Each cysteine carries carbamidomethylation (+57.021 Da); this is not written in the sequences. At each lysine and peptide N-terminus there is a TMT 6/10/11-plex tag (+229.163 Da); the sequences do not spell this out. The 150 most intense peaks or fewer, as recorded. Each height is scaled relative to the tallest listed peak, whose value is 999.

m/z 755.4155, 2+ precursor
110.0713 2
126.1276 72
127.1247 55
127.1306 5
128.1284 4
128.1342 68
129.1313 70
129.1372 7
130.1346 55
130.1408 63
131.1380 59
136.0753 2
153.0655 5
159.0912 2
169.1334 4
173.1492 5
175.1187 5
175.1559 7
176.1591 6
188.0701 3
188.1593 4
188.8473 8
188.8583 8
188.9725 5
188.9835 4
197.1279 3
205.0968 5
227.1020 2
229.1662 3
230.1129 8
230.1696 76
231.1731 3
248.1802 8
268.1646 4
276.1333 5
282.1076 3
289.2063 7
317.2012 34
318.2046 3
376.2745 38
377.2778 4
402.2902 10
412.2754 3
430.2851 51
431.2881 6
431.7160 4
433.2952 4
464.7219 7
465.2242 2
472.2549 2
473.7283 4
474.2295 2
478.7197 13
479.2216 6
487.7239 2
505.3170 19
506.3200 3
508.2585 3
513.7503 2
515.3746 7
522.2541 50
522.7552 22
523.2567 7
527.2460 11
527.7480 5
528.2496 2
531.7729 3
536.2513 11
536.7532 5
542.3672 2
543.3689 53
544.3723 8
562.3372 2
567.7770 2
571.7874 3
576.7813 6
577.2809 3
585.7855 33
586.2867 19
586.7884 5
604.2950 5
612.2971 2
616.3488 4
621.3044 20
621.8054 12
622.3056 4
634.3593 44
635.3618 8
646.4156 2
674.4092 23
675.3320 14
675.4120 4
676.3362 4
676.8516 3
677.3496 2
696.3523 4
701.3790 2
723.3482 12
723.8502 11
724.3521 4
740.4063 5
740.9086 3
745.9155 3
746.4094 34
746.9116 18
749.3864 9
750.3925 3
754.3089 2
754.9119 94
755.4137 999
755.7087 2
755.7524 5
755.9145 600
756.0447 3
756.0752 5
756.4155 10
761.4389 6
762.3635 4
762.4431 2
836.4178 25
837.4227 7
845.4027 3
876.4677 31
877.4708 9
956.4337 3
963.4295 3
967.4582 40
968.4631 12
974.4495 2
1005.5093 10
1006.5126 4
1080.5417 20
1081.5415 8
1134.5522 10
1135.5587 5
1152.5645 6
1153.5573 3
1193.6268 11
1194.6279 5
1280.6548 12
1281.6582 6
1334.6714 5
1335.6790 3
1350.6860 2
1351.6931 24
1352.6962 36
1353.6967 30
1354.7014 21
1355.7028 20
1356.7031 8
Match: SLIMSDEEK
Conf.: almost certain, 99%
PTMs: only the fixed ones; Elemental formula: C59[13C]8H114N12[15N]2O22S; Theoretical neutral mass: 1508.8162 Da; Precursor mass error: +0.2 ppm; Intensity explained: 78%; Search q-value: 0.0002; From protein: ATP-dependent zinc metalloprotease FtsH (ftsH, A0ABX6NET4); Taxon: Oceanidesulfovibrio marinus; Measured neutral mass: 1508.816 Da; Stretches of unproven order: none
Annotation:
755.41: precursor^2
755.91: precursor^2 iso1
230.17: cleaved tag
126.13: tag reporter
129.13: tag reporter
128.13: tag reporter
130.14: tag reporter
131.14: tag reporter
130.13: tag reporter
127.12: tag reporter
543.37: b3
430.29: b2
634.36: y3
967.46: y6
376.27: y1
317.20: b1
746.41: precursor-18^2
876.47: b6
836.42: y5
674.41: b4
1080.54: y7
505.32: y2
746.91: precursor-18^2 iso1
968.46: y6 iso1
1193.63: y8
1134.55: b8
1005.51: b7
756.42: precursor^2 iso2
402.29: a2
877.47: b6 iso1
749.39: y4
544.37: b3 iso1
1081.54: y7 iso1
635.36: y3 iso1
289.21: a1
515.37: a3
129.14: tag reporter
837.42: y5 iso1
761.44: b5
431.29: b2 iso1
127.13: tag reporter
1194.63: y8 iso1
1135.56: b8 iso1
675.41: b4 iso1
616.35: y3-18
377.28: y1 iso1
128.13: tag reporter
1006.51: b7 iso1
412.28: b2-18
231.17: cleaved tag iso1
531.77: y7-18^2
318.20: b1 iso1
506.32: y2 iso1
750.39: y4 iso1
646.42: a4
762.44: b5 iso1

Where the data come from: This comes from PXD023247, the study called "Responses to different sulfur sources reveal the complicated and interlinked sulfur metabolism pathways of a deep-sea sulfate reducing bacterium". Origin (species): Oceanidesulfovibrio marinus. Conditions of this sample: run type: fraction series; strain: CS1; material: cells. Protein cleavage by trypsin. Acquisition details: instrument Q Exactive Plus, fragmentation HCD.